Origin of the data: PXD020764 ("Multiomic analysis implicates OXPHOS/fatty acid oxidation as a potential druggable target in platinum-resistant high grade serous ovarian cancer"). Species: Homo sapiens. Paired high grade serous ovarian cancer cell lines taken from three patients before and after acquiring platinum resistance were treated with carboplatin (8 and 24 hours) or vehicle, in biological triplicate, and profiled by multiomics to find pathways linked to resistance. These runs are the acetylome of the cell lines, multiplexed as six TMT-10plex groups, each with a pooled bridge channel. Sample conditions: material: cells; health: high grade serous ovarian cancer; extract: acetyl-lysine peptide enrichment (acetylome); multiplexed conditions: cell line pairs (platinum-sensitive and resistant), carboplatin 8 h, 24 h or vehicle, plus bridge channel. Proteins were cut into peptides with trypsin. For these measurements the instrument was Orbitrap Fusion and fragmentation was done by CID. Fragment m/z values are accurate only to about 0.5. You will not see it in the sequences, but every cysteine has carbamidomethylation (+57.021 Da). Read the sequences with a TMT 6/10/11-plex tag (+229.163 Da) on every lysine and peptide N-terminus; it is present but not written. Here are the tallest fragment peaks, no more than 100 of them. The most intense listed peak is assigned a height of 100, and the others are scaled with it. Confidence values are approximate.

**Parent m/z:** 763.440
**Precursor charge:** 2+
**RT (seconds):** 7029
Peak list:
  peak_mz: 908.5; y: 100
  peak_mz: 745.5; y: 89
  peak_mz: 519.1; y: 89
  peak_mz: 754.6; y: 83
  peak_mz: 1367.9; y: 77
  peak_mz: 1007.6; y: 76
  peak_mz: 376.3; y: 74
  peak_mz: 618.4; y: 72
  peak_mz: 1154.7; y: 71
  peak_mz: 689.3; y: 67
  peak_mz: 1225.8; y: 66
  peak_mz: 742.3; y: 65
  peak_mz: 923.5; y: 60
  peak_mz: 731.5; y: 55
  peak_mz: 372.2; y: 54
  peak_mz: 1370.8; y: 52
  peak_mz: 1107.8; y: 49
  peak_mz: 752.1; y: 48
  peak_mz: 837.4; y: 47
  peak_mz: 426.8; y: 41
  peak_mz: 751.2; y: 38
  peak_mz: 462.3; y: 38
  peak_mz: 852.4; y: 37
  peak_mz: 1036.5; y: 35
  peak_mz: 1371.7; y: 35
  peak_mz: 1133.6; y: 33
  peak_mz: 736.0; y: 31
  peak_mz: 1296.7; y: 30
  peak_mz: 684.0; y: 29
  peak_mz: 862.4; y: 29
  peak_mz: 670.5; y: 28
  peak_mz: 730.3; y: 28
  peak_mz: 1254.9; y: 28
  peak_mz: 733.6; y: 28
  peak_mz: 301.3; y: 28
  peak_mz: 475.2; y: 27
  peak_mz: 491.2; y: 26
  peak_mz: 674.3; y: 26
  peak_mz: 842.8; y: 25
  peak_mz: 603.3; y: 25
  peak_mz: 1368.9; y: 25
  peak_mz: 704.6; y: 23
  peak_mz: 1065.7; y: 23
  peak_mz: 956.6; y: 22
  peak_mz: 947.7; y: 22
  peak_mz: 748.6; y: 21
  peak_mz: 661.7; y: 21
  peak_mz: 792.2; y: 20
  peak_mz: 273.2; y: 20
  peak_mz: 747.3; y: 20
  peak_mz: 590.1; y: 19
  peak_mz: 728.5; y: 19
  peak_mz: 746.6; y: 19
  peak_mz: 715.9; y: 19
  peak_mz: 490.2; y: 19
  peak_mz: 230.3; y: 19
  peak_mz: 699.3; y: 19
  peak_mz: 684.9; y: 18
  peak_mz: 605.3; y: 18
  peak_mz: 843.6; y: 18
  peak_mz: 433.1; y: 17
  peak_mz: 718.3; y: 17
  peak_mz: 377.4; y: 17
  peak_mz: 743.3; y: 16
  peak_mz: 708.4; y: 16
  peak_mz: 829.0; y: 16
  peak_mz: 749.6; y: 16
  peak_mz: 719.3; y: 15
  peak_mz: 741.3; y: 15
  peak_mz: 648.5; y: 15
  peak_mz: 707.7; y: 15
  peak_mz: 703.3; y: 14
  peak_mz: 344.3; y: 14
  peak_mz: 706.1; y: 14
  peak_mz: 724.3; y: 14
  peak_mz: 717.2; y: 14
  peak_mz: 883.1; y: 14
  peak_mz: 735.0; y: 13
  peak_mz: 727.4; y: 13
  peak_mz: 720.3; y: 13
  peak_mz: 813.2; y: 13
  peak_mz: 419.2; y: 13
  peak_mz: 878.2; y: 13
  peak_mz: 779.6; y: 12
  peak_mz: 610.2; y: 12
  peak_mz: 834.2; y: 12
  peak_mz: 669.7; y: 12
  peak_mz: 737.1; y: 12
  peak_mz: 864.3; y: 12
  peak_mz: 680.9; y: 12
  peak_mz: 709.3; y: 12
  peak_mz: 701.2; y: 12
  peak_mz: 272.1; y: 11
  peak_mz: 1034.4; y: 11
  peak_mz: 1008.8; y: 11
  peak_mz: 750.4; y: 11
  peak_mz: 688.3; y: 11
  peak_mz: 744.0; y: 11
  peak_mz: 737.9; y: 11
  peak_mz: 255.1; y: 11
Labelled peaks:
m/z 272.1: y2 +PR
m/z 419.2: y3 +F
m/z 490.2: y4 +A
m/z 603.3: y5 +L
m/z 674.3: y6 +A
m/z 837.4: y7 +Y
m/z 908.5: y8 +A
m/z 1007.6: y9 +V
m/z 1154.7: y10 +F
m/z 1225.8: y11 +A
m/z 301.3: b1 +A
m/z 372.2: b2 +A
m/z 519.1: b3 +F
m/z 618.4: b4 +V
m/z 689.3: b5 +A
m/z 852.4: b6 +Y
m/z 923.5: b7 +A
m/z 1036.5: b8 +L
m/z 1107.8: b9 +A
m/z 1254.9: b10 +F
m/z 255.1: y2-NH3
m/z 273.2: a1
m/z 344.3: a2
m/z 491.2: a3
m/z 754.6: p-H2O++
m/z 1008.8: y9 13C
Peptide call: AAFVAYALAFPR
Match confidence: secure, 99%
Other candidates: -
Backbone bonds with an ion: 10 of 11
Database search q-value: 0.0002
Protein's organism: Homo sapiens
Precursor neutral mass: 1524.865 Da
Order taken from the database: P11-R12